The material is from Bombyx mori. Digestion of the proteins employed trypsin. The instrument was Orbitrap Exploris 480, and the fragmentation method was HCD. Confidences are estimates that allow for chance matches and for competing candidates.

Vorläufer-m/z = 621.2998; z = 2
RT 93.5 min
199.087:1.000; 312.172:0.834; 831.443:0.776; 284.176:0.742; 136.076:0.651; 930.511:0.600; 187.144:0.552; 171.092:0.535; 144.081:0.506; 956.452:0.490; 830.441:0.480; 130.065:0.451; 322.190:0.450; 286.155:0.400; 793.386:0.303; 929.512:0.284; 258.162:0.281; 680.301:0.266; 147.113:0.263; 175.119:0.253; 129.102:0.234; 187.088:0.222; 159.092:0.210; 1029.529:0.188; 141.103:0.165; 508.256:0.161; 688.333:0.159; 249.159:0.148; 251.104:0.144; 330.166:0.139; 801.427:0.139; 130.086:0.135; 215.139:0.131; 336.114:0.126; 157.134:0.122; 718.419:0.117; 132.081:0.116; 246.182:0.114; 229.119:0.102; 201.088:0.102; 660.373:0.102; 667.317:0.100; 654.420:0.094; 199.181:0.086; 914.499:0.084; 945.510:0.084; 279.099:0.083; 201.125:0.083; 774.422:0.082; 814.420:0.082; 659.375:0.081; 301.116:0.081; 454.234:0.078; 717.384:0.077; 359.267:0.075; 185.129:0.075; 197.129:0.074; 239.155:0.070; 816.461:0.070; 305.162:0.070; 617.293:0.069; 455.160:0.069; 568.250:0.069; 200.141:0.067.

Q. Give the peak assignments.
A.
175.119: y1
322.190: y2
508.256: y4
680.301: y6
793.386: y7
956.452: y8
286.155: b2
305.162: y2-NH3
258.162: a2
136.076: imm(Y)
159.092: imm(W)

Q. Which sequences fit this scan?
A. VWYIGDADFR
Confidence: secure

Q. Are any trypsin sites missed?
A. None were missed.

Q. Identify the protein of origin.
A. Inositol polyphosphate-related phosphatase domain-containing protein (A0A8R2GAJ1), residues 398 to 407 (other genes whose proteins hold it: 1).

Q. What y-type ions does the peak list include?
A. y1, y2, y4, y6, y7 and y8.